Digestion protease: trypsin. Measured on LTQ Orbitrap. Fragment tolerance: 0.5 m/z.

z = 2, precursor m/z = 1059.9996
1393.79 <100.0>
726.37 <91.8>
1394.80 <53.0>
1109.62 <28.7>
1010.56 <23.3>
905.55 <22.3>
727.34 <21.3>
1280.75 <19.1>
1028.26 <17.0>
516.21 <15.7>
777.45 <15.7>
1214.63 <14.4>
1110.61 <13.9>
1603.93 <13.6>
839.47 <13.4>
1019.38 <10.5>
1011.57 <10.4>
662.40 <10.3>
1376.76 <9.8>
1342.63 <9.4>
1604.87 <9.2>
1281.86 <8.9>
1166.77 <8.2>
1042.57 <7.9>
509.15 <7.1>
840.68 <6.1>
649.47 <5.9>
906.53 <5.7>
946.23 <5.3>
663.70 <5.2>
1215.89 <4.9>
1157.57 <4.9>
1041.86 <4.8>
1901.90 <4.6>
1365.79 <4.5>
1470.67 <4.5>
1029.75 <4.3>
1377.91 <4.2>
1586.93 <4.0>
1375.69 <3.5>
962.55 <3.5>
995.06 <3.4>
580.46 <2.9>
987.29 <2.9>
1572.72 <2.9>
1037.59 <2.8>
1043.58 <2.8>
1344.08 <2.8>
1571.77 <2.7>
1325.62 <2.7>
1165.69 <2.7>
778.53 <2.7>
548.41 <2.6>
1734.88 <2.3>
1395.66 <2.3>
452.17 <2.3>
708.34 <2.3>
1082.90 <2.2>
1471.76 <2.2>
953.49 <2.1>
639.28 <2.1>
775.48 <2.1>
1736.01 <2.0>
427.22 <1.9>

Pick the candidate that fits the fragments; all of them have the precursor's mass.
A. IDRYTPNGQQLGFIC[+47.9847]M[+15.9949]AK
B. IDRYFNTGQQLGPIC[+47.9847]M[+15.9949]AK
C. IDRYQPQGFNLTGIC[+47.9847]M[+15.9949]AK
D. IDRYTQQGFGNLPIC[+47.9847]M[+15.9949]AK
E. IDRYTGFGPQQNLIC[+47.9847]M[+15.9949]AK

Answer: D
Totals of matched b and y ions: 11 for A, 10 for B, 8 for C, 24 for D and 11 for E.

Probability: 90%
Explained peaks:
y4: 516.21
y6: 726.37
y7: 839.47
y8: 953.49
y9: 1010.56
y10: 1157.57
y11: 1214.63
y12: 1342.63
y13: 1470.67
y14: 1571.77
y15: 1734.88
y16²⁺: 946.23
b4: 548.41
b5: 649.47
b6: 777.45
b7: 905.55
b8: 962.55
b9: 1109.62
b10: 1166.77
b11: 1280.75
b12: 1393.79
b14: 1603.93
b16: 1901.90
y6-H2O: 708.34
y12-NH3: 1325.62
b12-H2O: 1375.69
b12-NH3: 1376.76
b14-NH3: 1586.93
a12: 1365.79
y6 13C: 727.34
b6 13C: 778.53
b7 13C: 906.53
y9 13C: 1011.57
b9 13C: 1110.61
b11 13C: 1281.86
b12-NH3 13C: 1377.91
b12 13C: 1394.80
y13 13C: 1471.76
y14 13C: 1572.72
b14 13C: 1604.87
y15 13C: 1736.01